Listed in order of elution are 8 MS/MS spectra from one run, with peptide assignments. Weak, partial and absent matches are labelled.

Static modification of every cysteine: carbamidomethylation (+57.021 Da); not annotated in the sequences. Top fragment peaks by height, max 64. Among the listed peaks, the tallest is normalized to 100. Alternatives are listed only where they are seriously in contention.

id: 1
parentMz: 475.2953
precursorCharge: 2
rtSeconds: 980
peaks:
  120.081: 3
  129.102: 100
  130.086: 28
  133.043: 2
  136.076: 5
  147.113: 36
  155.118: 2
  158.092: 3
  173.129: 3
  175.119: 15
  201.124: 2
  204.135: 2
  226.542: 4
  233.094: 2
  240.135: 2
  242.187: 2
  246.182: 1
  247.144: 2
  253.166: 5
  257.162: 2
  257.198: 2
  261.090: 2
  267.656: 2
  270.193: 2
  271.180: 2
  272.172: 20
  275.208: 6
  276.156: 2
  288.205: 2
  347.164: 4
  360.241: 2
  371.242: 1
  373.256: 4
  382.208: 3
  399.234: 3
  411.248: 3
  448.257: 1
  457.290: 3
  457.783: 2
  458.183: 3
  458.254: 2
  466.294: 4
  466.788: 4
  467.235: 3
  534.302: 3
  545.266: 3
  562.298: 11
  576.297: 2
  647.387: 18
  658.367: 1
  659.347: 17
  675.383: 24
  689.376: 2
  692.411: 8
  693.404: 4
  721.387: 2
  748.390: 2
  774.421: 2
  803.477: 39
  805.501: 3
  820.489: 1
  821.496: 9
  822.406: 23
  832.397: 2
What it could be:
#1 LREYLKK (prob. 0.70)
Annotation: {"129.102": "y1-H2O", "130.086": "y1-NH3", "136.076": "Y immonium", "147.113": "y1", "253.166": "b2-NH3", "257.198": "y2-H2O", "270.193": "b2", "275.208": "y2", "371.242": "a3", "382.208": "b3-NH3", "399.234": "b3", "466.294": "p-H2O²⁺", "534.302": "a4", "562.298": "b4", "647.387": "a5", "675.383": "b5", "803.477": "b6"}

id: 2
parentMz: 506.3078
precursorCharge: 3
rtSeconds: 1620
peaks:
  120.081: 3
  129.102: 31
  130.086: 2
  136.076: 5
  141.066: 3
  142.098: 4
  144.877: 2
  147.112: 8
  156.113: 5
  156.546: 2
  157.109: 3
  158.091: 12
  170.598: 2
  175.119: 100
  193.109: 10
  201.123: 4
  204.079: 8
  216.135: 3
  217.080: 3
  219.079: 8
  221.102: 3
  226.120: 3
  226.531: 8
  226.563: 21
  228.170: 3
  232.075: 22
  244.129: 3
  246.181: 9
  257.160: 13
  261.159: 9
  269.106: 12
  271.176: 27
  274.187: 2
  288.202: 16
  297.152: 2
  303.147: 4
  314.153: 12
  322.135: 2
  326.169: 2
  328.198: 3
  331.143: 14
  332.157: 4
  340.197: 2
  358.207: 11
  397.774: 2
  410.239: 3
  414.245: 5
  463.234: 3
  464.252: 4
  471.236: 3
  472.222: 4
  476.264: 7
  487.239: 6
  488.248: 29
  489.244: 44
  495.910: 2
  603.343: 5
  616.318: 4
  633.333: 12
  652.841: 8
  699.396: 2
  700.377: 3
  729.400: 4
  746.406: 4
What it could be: none found

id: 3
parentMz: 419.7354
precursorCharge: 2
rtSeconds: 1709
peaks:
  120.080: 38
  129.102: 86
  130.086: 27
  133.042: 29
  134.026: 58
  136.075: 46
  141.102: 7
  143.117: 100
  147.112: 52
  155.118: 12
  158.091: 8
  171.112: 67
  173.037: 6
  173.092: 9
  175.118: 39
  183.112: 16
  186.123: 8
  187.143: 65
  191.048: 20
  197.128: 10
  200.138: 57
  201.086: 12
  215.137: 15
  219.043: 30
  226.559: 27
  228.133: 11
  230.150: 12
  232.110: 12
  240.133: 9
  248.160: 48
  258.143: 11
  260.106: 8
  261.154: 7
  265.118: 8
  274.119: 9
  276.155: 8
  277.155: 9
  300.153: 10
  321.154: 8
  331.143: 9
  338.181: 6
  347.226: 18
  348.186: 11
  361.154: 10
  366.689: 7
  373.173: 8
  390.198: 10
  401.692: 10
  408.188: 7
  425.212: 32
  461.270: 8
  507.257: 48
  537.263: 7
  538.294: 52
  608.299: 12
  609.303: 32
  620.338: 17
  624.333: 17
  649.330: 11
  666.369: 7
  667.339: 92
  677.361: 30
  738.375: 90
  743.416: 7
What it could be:
#1 TLYLSNK (prob. 0.85)
Molecular formula: C38H63N9O12
Intensity explained: 22%
Backbone bonds with an ion: 5 of 6
Annotation: {"129.102": "y1-H2O", "130.086": "y1-NH3", "136.075": "Y immonium", "147.112": "y1", "187.143": "a2", "197.128": "b2-H2O", "215.137": "b2", "261.154": "y2", "348.186": "y3", "461.270": "y4", "624.333": "y5"}

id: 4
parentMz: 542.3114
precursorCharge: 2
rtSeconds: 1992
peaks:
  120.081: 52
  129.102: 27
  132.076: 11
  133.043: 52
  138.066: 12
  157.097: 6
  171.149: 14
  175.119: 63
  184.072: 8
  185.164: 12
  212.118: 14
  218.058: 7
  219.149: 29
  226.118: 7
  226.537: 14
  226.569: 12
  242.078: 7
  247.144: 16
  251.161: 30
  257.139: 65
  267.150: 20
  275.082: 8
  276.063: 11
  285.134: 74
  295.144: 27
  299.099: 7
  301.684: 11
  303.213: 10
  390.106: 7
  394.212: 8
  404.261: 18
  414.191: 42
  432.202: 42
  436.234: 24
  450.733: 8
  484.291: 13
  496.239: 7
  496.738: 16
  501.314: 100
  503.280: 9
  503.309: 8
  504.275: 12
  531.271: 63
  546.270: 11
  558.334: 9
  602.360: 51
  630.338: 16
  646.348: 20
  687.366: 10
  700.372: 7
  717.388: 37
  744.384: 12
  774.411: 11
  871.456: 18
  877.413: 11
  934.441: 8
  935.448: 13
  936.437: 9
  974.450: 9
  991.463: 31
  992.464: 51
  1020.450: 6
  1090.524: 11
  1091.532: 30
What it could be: unidentified
Seems to contain ions of: HFFVVGGCDTPTKR (3+, m/z 540.93): y1 175.119, b2 285.134, y2 303.213, y3 404.261, b3 432.202, y4 501.314, b4 531.271, y5 602.360, b5 630.338, b6 687.366, y6 717.388, b7 744.384, y8 934.441, y9 991.463, y10 1090.524

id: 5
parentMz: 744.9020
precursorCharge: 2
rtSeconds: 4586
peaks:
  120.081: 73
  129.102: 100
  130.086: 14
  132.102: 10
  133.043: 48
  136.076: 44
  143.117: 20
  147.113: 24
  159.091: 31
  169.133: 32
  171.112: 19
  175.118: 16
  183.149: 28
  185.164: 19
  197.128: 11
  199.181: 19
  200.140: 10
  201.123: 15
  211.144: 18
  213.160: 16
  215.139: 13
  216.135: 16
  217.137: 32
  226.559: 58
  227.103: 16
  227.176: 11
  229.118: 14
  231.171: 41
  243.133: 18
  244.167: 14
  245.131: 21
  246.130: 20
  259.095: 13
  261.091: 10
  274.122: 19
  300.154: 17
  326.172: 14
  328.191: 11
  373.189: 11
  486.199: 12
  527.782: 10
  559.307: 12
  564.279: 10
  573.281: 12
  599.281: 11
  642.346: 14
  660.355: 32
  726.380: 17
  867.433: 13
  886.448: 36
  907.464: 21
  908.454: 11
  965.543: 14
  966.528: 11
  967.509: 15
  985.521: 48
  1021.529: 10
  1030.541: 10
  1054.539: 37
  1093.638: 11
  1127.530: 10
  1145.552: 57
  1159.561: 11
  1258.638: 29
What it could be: none found

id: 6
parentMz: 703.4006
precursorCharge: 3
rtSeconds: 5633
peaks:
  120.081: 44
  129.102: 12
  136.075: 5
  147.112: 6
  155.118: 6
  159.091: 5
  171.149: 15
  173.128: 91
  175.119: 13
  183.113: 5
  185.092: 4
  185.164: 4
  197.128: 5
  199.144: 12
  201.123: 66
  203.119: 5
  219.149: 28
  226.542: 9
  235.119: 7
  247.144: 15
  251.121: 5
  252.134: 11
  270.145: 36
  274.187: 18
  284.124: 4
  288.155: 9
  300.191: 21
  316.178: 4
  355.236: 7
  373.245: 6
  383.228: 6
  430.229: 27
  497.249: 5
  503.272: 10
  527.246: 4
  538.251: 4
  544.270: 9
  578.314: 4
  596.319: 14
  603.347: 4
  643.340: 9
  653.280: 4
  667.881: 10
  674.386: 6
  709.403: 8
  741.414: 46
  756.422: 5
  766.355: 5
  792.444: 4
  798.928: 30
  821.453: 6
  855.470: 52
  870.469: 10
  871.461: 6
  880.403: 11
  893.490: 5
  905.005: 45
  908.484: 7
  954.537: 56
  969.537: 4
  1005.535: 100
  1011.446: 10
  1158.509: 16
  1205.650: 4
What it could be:
#1 TVVVLDFGSQYTQLILRR (prob. 0.90)
Molecular formula: C96H158N26O27
Intensity explained: 51%
Backbone bonds with an ion: 7 of 17
Annotation: {"120.081": "F immonium", "136.075": "Y immonium", "171.149": "VV-CO internal", "173.128": "a2", "175.119": "y1", "183.113": "b2-H2O", "199.144": "VV internal", "201.123": "b2", "300.191": "b3", "355.236": "QLI internal", "667.881": "y11²⁺", "741.414": "y12²⁺", "756.422": "b7-H2O", "798.928": "y13²⁺", "855.470": "y14²⁺", "905.005": "y15²⁺", "954.537": "y16²⁺"}
Further peaks fit a co-eluting peptide: FVFMNLDDFEK (2+, m/z 702.83): y1 147.112, b2 247.144, y4 538.251, y5 653.280, y7 880.403, y8 1011.446, y9 1158.509

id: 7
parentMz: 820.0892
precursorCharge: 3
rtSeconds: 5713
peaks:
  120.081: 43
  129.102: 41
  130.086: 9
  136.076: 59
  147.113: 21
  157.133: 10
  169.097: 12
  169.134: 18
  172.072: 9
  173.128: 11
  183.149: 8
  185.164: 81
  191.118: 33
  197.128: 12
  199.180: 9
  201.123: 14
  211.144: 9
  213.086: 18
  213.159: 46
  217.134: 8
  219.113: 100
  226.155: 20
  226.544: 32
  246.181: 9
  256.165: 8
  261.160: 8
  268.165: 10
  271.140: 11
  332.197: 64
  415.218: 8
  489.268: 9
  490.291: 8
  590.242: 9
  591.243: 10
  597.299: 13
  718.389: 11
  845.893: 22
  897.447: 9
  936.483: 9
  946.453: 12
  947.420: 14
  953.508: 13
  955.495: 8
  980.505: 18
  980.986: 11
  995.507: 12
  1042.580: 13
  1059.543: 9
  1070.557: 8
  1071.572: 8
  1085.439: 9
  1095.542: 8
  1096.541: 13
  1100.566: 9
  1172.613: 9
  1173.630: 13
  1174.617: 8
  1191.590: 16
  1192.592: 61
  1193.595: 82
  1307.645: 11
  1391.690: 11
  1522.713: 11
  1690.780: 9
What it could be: unidentified

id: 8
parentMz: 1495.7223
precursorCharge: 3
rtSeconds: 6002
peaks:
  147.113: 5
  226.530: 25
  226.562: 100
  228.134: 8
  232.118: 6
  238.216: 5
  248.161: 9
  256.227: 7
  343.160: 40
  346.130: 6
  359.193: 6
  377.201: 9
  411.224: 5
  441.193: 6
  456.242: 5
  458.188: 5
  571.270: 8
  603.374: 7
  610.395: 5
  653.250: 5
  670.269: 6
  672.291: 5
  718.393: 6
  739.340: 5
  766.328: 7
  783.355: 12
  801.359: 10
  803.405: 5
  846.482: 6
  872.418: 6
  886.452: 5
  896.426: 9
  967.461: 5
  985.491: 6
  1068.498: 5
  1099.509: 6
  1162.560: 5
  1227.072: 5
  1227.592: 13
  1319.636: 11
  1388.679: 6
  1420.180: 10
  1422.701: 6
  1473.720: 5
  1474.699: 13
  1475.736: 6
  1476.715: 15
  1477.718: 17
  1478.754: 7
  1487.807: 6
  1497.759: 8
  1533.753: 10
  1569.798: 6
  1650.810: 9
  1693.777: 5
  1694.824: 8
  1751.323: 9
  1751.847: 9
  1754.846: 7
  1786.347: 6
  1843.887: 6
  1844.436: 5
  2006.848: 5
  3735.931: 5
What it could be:
#1 LNDLDETIANSYAILSDAIM[+15.9949]GIQEELNTSNNEMKDLLETK (prob. 0.65)
#2 LNDLDETIANSYAILSDAIMGIQEELNTSNNEM[+15.9949]KDLLETK (prob. 0.25)
Annotation (top candidate): {"147.113": "y1", "228.134": "b2", "248.161": "y2", "343.160": "b3", "359.193": "y3-H2O", "377.201": "y3", "456.242": "b4", "458.188": "NDLD internal", "571.270": "b5", "603.374": "y5", "718.393": "y6", "783.355": "b7-H2O", "801.359": "b7", "846.482": "y7", "896.426": "b8-H2O", "967.461": "b9-H2O", "985.491": "b9", "1068.498": "y18²⁺", "1099.509": "b10", "1227.072": "y21²⁺", "1420.180": "y25²⁺", "1476.715": "y26²⁺", "1533.753": "b14", "1786.347": "y32²⁺"}

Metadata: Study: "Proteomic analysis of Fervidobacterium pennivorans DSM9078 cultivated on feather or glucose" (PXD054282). Sample from Fervidobacterium pennivorans DSM 9078. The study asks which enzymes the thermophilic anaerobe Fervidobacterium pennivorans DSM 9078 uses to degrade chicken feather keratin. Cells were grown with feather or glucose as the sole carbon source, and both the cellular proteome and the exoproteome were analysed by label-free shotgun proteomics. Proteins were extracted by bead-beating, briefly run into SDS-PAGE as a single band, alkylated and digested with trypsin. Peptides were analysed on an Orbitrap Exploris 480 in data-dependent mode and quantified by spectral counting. Recorded for this sample: strain: DSM 9078; genome: CP003260. Digested with trypsin. Measured on Orbitrap Exploris 480.